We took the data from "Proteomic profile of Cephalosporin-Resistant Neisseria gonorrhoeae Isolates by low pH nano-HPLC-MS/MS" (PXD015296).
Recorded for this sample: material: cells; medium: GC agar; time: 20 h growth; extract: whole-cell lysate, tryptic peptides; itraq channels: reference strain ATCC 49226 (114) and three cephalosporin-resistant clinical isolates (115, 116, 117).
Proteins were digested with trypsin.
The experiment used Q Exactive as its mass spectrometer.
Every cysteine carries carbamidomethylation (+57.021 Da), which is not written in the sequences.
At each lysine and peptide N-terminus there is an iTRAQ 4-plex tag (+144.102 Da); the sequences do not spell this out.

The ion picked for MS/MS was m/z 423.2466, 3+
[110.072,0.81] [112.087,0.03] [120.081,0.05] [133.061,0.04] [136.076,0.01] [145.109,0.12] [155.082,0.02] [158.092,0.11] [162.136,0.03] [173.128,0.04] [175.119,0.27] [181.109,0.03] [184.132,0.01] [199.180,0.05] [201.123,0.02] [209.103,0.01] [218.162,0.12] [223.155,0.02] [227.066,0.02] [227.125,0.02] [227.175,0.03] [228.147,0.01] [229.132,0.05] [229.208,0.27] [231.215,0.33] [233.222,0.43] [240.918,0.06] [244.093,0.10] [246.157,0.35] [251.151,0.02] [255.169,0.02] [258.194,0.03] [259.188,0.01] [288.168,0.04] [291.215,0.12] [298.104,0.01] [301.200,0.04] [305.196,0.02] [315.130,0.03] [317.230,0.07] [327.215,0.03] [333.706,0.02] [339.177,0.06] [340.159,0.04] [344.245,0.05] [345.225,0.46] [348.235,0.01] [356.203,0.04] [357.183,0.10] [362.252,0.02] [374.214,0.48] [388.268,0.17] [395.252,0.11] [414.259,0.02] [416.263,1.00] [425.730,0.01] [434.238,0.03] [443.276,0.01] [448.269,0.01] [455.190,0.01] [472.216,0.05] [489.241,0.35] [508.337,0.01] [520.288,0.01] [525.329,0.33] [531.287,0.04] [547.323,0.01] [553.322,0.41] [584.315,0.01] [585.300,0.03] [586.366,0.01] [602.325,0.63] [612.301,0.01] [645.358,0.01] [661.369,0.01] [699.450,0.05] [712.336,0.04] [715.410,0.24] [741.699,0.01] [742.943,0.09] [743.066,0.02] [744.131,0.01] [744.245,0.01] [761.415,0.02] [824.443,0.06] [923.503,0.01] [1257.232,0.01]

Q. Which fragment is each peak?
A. 110.072: immonium H, 112.087: immonium R-NH3, 145.109: intact tag, 158.092: y1-NH3, 175.119: y1, 181.109: AH-CO internal, 199.180: LL-CO internal, 209.103: AH internal, 218.162: a1, 223.155: HL-CO internal, 227.175: LL internal, 228.147: y2-H2O, 229.132: y2-NH3, 244.093: DQ internal, 246.157: b1, 251.151: HL internal, 315.130: DQA internal, 317.230: a2, 327.215: b2-H2O, 333.706: b5++, 345.225: b2, 356.203: y3-H2O, 374.214: y3, 388.268: a3, 416.263: b3, 472.216: y4-NH3, 489.241: y4, 525.329: a4, 553.322: b4, 584.315: y5-H2O, 585.300: y5-NH3, 602.325: y5, 715.410: y6, 923.503: y8

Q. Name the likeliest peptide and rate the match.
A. TVAHLLDQAR (prob. 99%)

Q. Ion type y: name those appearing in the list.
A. y1, y3, y4, y5, y6 and y8.

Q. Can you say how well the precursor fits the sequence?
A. Taking 423.2461 as the calculated m/z, the error equals +1.1 ppm.

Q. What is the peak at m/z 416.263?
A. The peak at m/z 416.263 belongs to b3, i.e. the first 3 residues (TVA), charge 1+.

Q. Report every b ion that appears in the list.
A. b1, b2, b3, b4 and b5.